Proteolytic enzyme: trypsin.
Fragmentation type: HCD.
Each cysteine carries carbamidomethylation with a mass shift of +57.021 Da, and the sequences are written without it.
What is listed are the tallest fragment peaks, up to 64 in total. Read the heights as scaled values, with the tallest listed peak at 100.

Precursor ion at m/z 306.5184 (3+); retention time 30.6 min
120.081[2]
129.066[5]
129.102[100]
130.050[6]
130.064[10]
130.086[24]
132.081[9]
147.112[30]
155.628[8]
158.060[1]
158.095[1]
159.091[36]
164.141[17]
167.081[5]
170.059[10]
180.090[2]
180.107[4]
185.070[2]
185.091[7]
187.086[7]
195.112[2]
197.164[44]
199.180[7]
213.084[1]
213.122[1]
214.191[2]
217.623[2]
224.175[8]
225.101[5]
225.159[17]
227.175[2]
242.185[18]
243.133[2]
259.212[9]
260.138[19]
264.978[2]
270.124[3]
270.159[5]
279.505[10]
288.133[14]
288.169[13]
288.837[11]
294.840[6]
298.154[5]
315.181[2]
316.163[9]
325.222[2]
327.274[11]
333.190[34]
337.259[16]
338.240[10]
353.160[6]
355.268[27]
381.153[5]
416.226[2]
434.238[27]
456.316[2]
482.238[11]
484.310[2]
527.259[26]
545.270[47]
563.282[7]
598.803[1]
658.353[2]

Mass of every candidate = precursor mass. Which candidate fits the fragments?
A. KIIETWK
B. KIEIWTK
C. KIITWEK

Select A (KIIETWK).

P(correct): 99%
Peak identities: 147.112 = y(1), 333.190 = y(2), 434.238 = y(3), 217.623 = y(3) 2+, 563.282 = y(4), 242.185 = b(2), 355.268 = b(3), 484.310 = b(4), 129.102 = y(1)-H2O, 130.086 = y(1)-NH3, 315.181 = y(2)-H2O, 316.163 = y(2)-NH3, 416.226 = y(3)-H2O, 545.270 = y(4)-H2O, 658.353 = y(5)-H2O, 224.175 = b(2)-H2O, 225.159 = b(2)-NH3, 337.259 = b(3)-H2O, 338.240 = b(3)-NH3, 214.191 = a(2), 327.274 = a(3), 456.316 = a(4), 199.180 = int. II-CO, 227.175 = int. II, 243.133 = int. IE, 260.138 = int. TW-CO, 270.124 = int. TW-H2O, 288.133 = int. TW, 159.091 = immonium W